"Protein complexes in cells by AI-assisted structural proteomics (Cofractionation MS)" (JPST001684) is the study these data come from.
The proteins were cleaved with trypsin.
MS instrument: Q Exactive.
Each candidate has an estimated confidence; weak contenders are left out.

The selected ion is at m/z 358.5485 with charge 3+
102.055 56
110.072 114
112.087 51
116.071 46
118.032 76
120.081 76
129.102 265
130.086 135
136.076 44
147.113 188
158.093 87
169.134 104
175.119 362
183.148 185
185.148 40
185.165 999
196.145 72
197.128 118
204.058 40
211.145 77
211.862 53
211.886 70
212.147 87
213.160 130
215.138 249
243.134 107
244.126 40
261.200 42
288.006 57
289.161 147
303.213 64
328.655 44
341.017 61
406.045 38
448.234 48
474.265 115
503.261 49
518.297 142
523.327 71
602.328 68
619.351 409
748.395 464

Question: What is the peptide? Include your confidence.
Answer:
- IVIETTNKR (99%)

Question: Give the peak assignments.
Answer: imm(E) at 102.055, imm(R-NH3) at 112.087, y1-NH3 at 158.093, y1 at 175.119, a2 at 185.165, b2 at 213.160, internal-IE-CO at 215.138, internal-IE at 243.134, y2 at 303.213, y5-NH3 at 602.328, y5 at 619.351, y6 at 748.395